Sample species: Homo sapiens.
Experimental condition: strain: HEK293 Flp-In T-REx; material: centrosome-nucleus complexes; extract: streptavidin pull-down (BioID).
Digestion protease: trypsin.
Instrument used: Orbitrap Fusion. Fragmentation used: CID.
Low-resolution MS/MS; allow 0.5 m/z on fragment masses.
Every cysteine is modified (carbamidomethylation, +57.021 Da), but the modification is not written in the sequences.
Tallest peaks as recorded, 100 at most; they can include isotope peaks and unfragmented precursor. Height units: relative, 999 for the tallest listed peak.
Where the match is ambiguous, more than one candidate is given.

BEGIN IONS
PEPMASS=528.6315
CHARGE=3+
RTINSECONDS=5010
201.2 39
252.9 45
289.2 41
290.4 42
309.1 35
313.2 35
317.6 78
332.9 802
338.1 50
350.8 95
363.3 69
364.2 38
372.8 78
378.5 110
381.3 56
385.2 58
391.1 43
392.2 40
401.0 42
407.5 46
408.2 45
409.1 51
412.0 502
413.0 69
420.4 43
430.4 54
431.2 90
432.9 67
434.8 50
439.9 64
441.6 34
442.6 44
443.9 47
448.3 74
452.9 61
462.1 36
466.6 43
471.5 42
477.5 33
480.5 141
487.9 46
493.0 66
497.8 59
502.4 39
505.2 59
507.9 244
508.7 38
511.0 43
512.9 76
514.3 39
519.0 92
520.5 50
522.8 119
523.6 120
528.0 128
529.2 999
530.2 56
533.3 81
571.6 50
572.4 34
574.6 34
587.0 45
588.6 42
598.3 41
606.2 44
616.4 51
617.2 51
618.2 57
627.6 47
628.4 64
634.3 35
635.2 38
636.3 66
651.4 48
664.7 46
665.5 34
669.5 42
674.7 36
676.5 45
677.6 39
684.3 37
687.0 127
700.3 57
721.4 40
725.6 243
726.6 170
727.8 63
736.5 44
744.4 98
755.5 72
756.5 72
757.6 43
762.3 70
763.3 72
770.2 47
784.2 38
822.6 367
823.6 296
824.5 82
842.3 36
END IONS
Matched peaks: 412.0 = y8^2, 822.6 = y8, 725.6 = y7, 522.8 = p-H2O^3, 744.4 = b7-H2O, 372.8 = b7-H2O^2, 762.3 = b7, 628.4 = y6, 505.2 = b5, 391.1 = b4
Proposed sequence: FSGVNEQPPVVLAVK, 0.99
Modified residues: none
Elemental formula: C73H118N18O21
Bonds covered: 5 of 14
Protein match: Protein ELYS (AHCTF1, Q8WYP5)
Species: Homo sapiens